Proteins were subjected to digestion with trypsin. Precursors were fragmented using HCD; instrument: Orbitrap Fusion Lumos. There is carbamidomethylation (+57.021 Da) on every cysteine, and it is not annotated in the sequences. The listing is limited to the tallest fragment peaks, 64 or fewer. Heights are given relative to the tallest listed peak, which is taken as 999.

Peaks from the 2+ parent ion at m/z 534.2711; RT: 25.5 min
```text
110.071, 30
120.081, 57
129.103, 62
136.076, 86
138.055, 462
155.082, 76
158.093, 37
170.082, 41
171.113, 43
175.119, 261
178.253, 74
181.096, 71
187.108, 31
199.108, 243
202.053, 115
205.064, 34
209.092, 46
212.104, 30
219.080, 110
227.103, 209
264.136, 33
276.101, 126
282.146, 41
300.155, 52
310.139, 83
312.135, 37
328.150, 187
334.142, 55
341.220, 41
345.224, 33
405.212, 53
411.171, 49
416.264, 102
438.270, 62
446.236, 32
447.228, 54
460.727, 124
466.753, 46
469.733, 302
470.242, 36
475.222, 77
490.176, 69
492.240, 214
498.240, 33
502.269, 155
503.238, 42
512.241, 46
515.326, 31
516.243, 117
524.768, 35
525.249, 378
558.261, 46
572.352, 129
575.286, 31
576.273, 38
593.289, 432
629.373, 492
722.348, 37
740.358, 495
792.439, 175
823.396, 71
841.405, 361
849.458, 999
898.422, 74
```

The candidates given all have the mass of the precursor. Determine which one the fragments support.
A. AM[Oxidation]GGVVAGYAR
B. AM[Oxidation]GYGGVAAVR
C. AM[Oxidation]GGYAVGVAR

Candidate B: AM[Oxidation]GYGGVAAVR. Matches (b and y ions) = 5 for A, 10 for B and 7 for C.

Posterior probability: 99%
What each peak is: 136.076: Y immonium, 155.082: b2-CH4SO, 158.093: y1-NH3, 175.119: y1, 212.104: b3-CH4SO, 219.080: b2, 276.101: b3, 341.220: int VAAV, 345.224: y3, 416.264: y4, 502.269: precursor-CH4SO²⁺, 515.326: y5, 572.352: y6, 629.373: y7, 792.439: y8, 849.458: y9